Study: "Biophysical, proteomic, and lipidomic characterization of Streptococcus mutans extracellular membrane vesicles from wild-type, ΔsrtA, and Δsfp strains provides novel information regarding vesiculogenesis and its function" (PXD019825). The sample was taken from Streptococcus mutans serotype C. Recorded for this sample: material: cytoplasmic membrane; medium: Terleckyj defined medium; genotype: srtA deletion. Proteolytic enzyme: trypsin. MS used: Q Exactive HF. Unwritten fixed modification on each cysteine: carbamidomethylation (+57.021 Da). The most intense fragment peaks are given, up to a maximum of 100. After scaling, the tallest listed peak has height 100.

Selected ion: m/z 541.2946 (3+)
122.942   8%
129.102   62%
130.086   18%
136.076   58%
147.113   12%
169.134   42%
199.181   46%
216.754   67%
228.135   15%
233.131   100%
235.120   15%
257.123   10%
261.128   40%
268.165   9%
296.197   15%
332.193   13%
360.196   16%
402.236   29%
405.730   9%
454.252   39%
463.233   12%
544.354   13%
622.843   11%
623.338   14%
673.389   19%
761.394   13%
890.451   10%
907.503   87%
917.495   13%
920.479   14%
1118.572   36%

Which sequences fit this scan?
M[+15.9949]LVQAGVPHEVLNAK (firm)

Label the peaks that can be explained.
  233.131 a2
  907.503 y8
  129.102 y1-H2O
  261.128 b2
  454.252 y8²⁺
  673.389 y6
  130.086 y1-NH3
  360.196 b3
  296.197 b3-CH4SO
  235.120 int(PH)
  228.135 int(VQ)
  623.338 y12-NH3²⁺
  332.193 y3
  544.354 y5
  147.113 y1
  463.233 int(VPHE)
  622.843 y12-H2O²⁺
  257.123 int(QAG)
  405.730 y7²⁺